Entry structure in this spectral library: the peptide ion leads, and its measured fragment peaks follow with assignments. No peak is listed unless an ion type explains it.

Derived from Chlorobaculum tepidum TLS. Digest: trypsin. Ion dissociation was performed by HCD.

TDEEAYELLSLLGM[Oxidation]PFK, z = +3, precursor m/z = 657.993
189.087[12] [a2]; 199.180[10] [int. LL-28]; 201.123[12] [int. LS]; 205.063[5] [int. GM[Oxidation]]; 207.113[5] [int. AY-28]; 217.082[25] [b2]
217.133[19] [int. PF-28]; 227.175[6] [int. LL]; 235.108[7] [int. AY]; 245.077[7] [int. DE]; 245.128[13] [int. PF]; 293.113[14] [int. YE]
294.181[13] [y2]; 318.148[6] [int. LGM[Oxidation]]; 330.129[11] [int. EEA]; 346.124[13] [b3]; 364.151[9] [int. EAY]; 373.222[10] [y3-18]
374.120[6] [int. DEE]; 391.234[100] [y3]; 406.198[9] [int. YEL]; 445.157[10] [int. DEEA]; 474.270[10] [y4-64]; 475.171[13] [b4]
477.236[4] [int. AYEL]; 493.193[7] [int. EEAY]; 528.192[6] [b5-18]; 531.293[36] [y5-64]; 538.269[6] [y4]; 546.204[17] [b5]
595.291[82] [y5]; 644.376[40] [y6-64]; 691.255[15] [b6-18]; 708.374[67] [y6]; 709.266[19] [b6]; 757.460[17] [y7-64]
820.300[18] [b7-18]; 821.457[25] [y7]; 838.308[43] [b7]; 844.493[52] [y8-64]; 908.490[51] [y8]; 933.380[12] [b8-18]
951.393[29] [b8]; 957.574[7] [y9-64]; 958.571[8] [y9-64 isotope]; 1021.575[8] [y9]; 1022.578[10] [y9 isotope]
Reliability: secure, 99%

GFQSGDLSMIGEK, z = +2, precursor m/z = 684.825
198.087[12] [int. QS-18]; 201.123[12] [int. LS]; 205.097[46] [b2]; 216.098[14] [int. QS]; 258.145[13] [y2-18]; 260.088[10] [int. SGD]
276.135[11] [int. FQ]; 286.140[12] [int. GDL]; 333.156[18] [b3]; 333.177[100] [y3]; 446.261[67] [y4]; 510.243[13] [y10-17^2+]
573.776[47] [y11-18^2+]; 577.303[31] [y5]; 664.333[77] [y6]; 777.417[50] [y7]; 892.441[21] [y8]; 949.465[73] [y9]
1146.549[10] [y11-18]; 1147.531[35] [y11-17]
Reliability: secure, 99%

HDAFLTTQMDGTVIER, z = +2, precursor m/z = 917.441
225.098[10] [a2]; 253.093[100] [b2]; 306.120[48] [b3-18]; 324.130[40] [b3]; 443.204[26] [a4]; 471.199[25] [b4]
674.384[61] [y6]; 789.412[11] [y7]; 920.453[12] [y8]; 1149.551[11] [y10]; 1250.602[27] [y11]
Reliability: secure, 99%

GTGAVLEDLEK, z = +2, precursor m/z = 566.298
198.087[35] [b3-18]; 216.097[11] [b3]; 228.134[8] [int. GAV]; 243.134[6] [int. LE]; 258.144[12] [y2-18]; 259.140[17] [a4]
269.124[7] [b4-18]; 276.156[12] [y2]; 287.135[22] [b4]; 340.149[4] [int. LED-18]; 358.161[20] [int. LED]; 358.208[5] [a5]
368.194[7] [b5-18]; 386.204[4] [b5]; 389.240[15] [y3]; 457.228[8] [int. VLED]; 471.247[8] [int. LEDL]; 504.266[24] [y4]
615.297[7] [y5-18]; 633.309[37] [y5]; 746.393[100] [y6]; 845.461[56] [y7]; 916.497[11] [y8]; 973.520[36] [y9]
Reliability: secure, 99%

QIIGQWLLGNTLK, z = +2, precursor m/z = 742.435
214.155[100] [a2]; 224.139[22] [b2-18]; 225.123[7] [b2-17]; 242.149[33] [b2]; 260.197[14] [y2]; 299.171[21] [int. IGQ]
337.223[12] [b3-18]; 338.207[14] [b3-17]; 355.234[5] [b3]; 372.167[8] [int. GQW]; 386.204[11] [int. LGNT]; 412.255[5] [b4]
475.288[12] [y4]; 485.251[6] [int. IGQW]; 532.309[37] [y5]; 645.394[35] [y6]; 709.367[11] [b6-17]; 733.432[13] [p-18^2+]
758.476[33] [y7]; 944.556[36] [y8]; 1072.613[6] [y9]; 1129.636[38] [y10]; 1242.718[30] [y11]; 1243.722[32] [y11 isotope]
Reliability: secure, 99%

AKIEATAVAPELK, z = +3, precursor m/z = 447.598
200.140[10] [b2]; 243.650[18] [y4^2+]; 260.197[76] [y2]; 298.140[25] [int. APE]; 340.186[19] [int. PEL]; 371.228[19] [y3-18]
411.223[13] [int. APEL]; 442.265[10] [b4]; 486.292[100] [y4]; 513.302[15] [b5]; 557.329[55] [y5]; 596.340[14] [b6-18]
614.351[12] [b6]; 656.398[20] [y6]; 667.375[17] [b7-18]; 685.388[32] [b7]; 727.441[10] [y7]
Reliability: secure, 99%